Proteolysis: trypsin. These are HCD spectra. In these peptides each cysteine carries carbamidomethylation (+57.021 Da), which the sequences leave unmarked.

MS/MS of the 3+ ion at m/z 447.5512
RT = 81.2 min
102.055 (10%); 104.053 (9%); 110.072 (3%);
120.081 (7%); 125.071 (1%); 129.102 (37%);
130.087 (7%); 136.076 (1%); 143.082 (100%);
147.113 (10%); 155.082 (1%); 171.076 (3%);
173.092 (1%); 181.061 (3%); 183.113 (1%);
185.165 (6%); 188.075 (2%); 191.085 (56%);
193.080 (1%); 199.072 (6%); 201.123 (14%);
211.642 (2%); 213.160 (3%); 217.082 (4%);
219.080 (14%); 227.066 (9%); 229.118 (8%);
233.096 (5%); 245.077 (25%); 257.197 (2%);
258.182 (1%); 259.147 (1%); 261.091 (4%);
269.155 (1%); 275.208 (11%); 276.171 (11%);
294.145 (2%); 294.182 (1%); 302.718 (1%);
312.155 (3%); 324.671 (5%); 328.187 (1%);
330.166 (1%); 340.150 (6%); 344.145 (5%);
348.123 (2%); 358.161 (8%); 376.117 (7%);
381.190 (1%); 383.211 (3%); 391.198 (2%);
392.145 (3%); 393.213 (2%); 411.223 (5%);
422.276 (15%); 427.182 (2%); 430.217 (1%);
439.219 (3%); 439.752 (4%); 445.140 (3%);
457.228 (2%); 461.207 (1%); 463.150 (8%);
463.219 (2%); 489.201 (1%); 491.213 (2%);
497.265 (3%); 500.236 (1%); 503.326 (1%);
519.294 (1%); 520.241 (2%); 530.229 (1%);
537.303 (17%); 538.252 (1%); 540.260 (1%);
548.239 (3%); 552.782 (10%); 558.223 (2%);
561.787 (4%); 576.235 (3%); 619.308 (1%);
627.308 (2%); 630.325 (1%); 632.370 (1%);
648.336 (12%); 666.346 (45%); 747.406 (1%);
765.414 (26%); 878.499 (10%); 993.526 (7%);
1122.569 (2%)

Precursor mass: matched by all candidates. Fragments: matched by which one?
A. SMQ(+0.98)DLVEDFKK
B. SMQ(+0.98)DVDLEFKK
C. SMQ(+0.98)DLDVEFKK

Candidate A: SMQ(+0.98)DLVEDFKK.

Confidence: 99%
Ion assignments: 147.113 -> y1+ +K, 275.208 -> y2+ +K, 422.276 -> y3+ +F, 211.642 -> y3++, 537.303 -> y4+ +D, 269.155 -> y4++, 666.346 -> y5+ +E, 765.414 -> y6+ +V, 383.211 -> y6++, 878.499 -> y7+ +L, 439.752 -> y7++, 993.526 -> y8+ +D, 497.265 -> y8++, 1122.569 -> y9+ +Q(+0.98), 561.787 -> y9++, 627.308 -> y10++ +M, 219.080 -> b2+ +SM, 348.123 -> b3+ +Q(+0.98), 463.150 -> b4+ +D, 576.235 -> b5+ +L, 129.102 -> y1-H2O+, 130.087 -> y1-NH3+, 257.197 -> y2-H2O+, 258.182 -> y2-NH3+, 519.294 -> y4-H2O+, 648.336 -> y5-H2O+, 324.671 -> y5-H2O++, 747.406 -> y6-H2O+, 552.782 -> y9-H2O++, 445.140 -> b4-H2O+, 558.223 -> b5-H2O+, 191.085 -> a2+, 548.239 -> a5+, 185.165 -> int LV-CO, 201.123 -> int DL-CO, 213.160 -> int LV, 217.082 -> int Q(+0.98)D-CO, 229.118 -> int DL, 233.096 -> int MQ(+0.98)-CO, 245.077 -> int Q(+0.98)D, 261.091 -> int MQ(+0.98), 276.171 -> int FK, 328.187 -> int DLV, 344.145 -> int VED, 358.161 -> int Q(+0.98)DL, 376.117 -> int MQ(+0.98)D, 391.198 -> int DFK, 392.145 -> int EDF, 457.228 -> int Q(+0.98)DLV, 489.201 -> int MQ(+0.98)DL, 491.213 -> int VEDF, 520.241 -> int EDFK, 102.055 -> immonium E, 104.053 -> immonium M, 120.081 -> immonium F